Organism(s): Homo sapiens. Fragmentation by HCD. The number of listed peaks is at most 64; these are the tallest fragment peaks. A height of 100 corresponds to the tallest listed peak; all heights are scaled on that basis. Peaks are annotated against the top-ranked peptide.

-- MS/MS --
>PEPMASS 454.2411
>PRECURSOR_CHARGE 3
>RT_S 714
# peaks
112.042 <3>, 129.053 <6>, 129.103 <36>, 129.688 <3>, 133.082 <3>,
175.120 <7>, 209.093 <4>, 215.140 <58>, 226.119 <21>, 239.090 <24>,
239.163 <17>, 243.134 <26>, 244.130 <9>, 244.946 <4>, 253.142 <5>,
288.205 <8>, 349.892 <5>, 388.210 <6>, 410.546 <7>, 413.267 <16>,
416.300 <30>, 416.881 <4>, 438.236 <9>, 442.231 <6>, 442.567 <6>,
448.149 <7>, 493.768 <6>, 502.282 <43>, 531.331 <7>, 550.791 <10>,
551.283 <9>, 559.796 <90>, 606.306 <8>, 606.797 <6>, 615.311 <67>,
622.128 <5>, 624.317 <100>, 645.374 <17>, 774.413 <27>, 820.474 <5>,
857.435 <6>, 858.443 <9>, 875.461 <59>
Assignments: y1 at 175.120, y2 at 288.205, y3 at 416.300, y4 at 531.331, y5 at 645.374, y6 at 774.413, y7 at 875.461, y7^2+ at 438.236, y8^2+ at 502.282, y9^2+ at 559.796, y10^2+ at 624.317, b2 at 243.134, y7-NH3 at 858.443, y8-NH3^2+ at 493.768, y9-H2O^2+ at 550.791, y9-NH3^2+ at 551.283, y10-H2O^2+ at 615.311, a2 at 215.140, internal DK at 244.130
Rank 1: LEDKTENDKIR
Certainty: firm, 99%
Modified residues: none
Formula: C56H97N17O22
Calculated mass: 1359.6994 Da
Precursor error: +1.5 ppm
Intensity explained: 74%
Bond coverage: 10 of 10
Source protein: Neuronal-specific septin-3 (SEPTIN3, Q9UH03)
Species: Homo sapiens
Neutral mass: 1359.701 Da